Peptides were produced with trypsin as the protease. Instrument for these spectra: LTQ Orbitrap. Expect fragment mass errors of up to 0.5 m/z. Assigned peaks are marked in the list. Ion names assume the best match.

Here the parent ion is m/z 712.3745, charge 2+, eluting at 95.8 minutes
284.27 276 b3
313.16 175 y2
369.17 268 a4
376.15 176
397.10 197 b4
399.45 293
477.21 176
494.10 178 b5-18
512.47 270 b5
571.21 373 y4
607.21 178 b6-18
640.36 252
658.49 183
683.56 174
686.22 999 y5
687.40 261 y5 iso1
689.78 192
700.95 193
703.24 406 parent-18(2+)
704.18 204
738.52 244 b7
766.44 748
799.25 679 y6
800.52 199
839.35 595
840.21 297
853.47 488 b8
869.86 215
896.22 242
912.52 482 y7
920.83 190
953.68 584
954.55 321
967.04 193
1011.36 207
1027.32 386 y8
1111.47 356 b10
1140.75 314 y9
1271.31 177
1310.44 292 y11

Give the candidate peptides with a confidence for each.
LGILDLLDEEC[Carbamidomethyl]K[Label:13C(6)] (99%)

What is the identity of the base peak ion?
The signal at m/z 686.22 corresponds to y5, namely the last 5 residues (DEECK), charge 1+.

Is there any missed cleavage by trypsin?
Missed sites: 0.